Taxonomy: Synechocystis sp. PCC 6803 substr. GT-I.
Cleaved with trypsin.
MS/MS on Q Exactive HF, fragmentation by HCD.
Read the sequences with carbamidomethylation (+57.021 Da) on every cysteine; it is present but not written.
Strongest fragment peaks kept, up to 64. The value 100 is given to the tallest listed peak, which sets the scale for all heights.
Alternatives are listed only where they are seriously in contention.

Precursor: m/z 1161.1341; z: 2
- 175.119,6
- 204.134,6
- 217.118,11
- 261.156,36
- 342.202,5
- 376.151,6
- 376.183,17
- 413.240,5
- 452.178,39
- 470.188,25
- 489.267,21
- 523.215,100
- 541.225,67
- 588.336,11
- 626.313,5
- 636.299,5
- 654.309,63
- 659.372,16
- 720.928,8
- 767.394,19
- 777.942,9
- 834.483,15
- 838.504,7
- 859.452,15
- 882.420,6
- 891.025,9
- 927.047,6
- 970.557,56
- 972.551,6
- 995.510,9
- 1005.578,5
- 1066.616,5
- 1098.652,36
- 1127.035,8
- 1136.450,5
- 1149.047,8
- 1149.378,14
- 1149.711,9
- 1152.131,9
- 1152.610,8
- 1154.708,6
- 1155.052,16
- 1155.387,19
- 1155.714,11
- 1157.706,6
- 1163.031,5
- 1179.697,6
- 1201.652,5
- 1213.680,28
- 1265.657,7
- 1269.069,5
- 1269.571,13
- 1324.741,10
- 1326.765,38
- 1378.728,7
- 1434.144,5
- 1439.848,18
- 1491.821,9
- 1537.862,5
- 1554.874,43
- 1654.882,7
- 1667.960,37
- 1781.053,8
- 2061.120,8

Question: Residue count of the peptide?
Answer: 23 amino acid residues.

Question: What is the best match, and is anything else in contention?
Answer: (-17.03)-QAEGTAIIDILDKPTLAVLDGGK (99%)

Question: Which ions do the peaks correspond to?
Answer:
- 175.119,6 [?]
- 204.134,6 [y2]
- 217.118,11 [?]
- 261.156,36 [y3]
- 342.202,5 [internal IID]
- 376.151,6 [?]
- 376.183,17 [y4]
- 413.240,5 [internal AIID]
- 452.178,39 [b5-H2O]
- 470.188,25 [b5]
- 489.267,21 [y5]
- 523.215,100 [b6-H2O]
- 541.225,67 [b6]
- 588.336,11 [y6]
- 626.313,5 [a7]
- 636.299,5 [b7-H2O]
- 654.309,63 [b7]
- 659.372,16 [y7]
- 720.928,8 [?]
- 767.394,19 [b8]
- 777.942,9 [y15++]
- 834.483,15 [y16++]
- 838.504,7 [?]
- 859.452,15 [?]
- 882.420,6 [b9]
- 891.025,9 [y17++]
- 927.047,6 [?]
- 970.557,56 [y10]
- 972.551,6 [?]
- 995.510,9 [b10]
- 1005.578,5 [y20++]
- 1066.616,5 [?]
- 1098.652,36 [y11]
- 1127.035,8 [?]
- 1136.450,5 [?]
- 1149.047,8 [?]
- 1149.378,14 [?]
- 1149.711,9 [?]
- 1152.131,9 [precursor-H2O++]
- 1152.610,8 [?]
- 1154.708,6 [?]
- 1155.052,16 [?]
- 1155.387,19 [?]
- 1155.714,11 [?]
- 1157.706,6 [?]
- 1163.031,5 [?]
- 1179.697,6 [?]
- 1201.652,5 [?]
- 1213.680,28 [y12]
- 1265.657,7 [?]
- 1269.069,5 [?]
- 1269.571,13 [?]
- 1324.741,10 [?]
- 1326.765,38 [y13]
- 1378.728,7 [?]
- 1434.144,5 [?]
- 1439.848,18 [y14]
- 1491.821,9 [?]
- 1537.862,5 [?]
- 1554.874,43 [y15]
- 1654.882,7 [?]
- 1667.960,37 [y16]
- 1781.053,8 [y17]
- 2061.120,8 [b20]

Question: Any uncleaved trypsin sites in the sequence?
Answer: No missed sites.

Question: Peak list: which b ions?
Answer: b5, b6, b7, b8, b9, b10 and b20.

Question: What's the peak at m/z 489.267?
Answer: m/z 489.267 represents y5, namely the last 5 residues (LDGGK), charge 1+.